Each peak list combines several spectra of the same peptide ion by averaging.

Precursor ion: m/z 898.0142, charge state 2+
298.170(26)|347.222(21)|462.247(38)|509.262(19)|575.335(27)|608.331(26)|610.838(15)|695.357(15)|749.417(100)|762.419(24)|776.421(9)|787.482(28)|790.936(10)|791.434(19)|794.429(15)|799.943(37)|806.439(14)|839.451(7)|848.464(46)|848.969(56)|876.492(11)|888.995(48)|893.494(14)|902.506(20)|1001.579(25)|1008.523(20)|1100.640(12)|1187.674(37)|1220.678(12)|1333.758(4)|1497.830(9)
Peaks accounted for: 347.222 [y3] | 462.247 [y4] | 575.335 [y5] | 787.482 [y7] | 902.506 [y8] | 1001.579 [y9] | 1100.640 [y10] | 1187.674 [y11] | 1497.830 [y14] | 749.417 [y14++] | 799.943 [y15++] | 848.464 [y16++] | 298.170 [b3] | 509.262 [b5] | 608.331 [b6] | 695.357 [b7] | 794.429 [b8] | 893.494 [b9] | 1008.523 [b10] | 1220.678 [b12] | 1333.758 [b13] | 790.936 [y15-H2O++] | 791.434 [y15-NH3++] | 839.451 [y16-H2O++] | 776.421 [b8-H2O] | 888.995 [prec-H2O++] | 848.969 [y16++ isotope]
Peptide candidates:
- VPTPNVSVVDLVIN(deam)TVK (confidence 99%)
Molecular formula: C81H139N19O26
Intensity explained: 92%

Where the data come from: Sample source (organism): Zea mays. Frag. method: CID.